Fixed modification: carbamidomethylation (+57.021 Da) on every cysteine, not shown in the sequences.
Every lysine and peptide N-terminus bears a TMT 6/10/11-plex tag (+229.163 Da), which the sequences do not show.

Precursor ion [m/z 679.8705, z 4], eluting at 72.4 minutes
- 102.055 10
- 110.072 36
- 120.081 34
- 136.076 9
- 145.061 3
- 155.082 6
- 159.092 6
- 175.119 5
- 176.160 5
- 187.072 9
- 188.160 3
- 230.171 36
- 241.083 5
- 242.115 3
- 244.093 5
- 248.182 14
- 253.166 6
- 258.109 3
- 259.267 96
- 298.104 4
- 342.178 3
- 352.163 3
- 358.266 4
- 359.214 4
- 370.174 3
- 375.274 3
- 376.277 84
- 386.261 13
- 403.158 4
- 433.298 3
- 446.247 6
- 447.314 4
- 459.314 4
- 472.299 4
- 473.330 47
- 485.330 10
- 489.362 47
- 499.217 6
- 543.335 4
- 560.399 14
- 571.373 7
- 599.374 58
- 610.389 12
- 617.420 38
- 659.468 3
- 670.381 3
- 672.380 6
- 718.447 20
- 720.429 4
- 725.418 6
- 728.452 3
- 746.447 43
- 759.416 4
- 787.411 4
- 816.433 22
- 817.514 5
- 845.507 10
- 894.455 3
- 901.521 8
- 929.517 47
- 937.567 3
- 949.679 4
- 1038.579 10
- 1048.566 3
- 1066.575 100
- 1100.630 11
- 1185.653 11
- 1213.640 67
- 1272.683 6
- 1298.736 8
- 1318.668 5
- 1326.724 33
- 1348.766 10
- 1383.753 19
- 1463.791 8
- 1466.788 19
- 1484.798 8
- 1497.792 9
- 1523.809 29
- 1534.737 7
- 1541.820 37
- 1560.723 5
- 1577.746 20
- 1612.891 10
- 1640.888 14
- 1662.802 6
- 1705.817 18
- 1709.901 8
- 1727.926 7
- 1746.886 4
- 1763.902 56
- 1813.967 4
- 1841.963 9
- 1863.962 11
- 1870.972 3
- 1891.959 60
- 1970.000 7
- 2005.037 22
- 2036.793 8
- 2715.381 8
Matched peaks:
ion	m/z
b8	1066.58
y1	376.28
b9	1213.64
y2	489.36
b7	929.52
y4	617.42
b13	1541.82
whole tag	230.17
immonium H	110.07
immonium F	120.08
b10	1326.72
b13-H2O	1523.81
b6	816.43
b12-H2O	1466.79
b11	1383.75
y3	560.40
b14	1640.89
a9	1185.65
a14	1612.89
a8	1038.58
immonium E	102.06
int. GE	187.07
b17	1841.96
a7	901.52
b12	1484.80
a10	1298.74
b15-H2O	1709.90
b15	1727.93
b4	672.38
int. GGE	244.09
b5	759.42
b1	359.21
b3	543.34
a17	1813.97
y1-H2O	358.27
b2	472.30
int. EGA	258.11
b8-H2O	1048.57
y5-H2O	728.45
int. SG	145.06
Likeliest peptide: ELAESGIHFIGTGVSGGEEGALK (almost certain)
Modified residues: only the fixed ones | Elemental formula: C114[13C]8H196N28[15N]2O39 | Precursor mass error: +1.6 ppm | Share of listed intensity explained: 53% | Backbone bonds with an ion: 20 of 22 | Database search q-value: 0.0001 | Source protein: 6-phosphogluconate dehydrogenase, NADP(+)-dependent, decarboxylating (gndA, P80859) | Organism: Bacillus subtilis | Neutral mass: 2715.453 Da

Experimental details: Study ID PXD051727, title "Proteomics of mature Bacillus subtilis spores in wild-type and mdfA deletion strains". The sample was prepared from Bacillus subtilis PY79. Experimental condition: strain: PY79; material: mature spores; extract: high pH reversed-phase peptide fraction; fraction: 4. The peptides come from proteins digested with trypsin. The measurements were made on Orbitrap Fusion.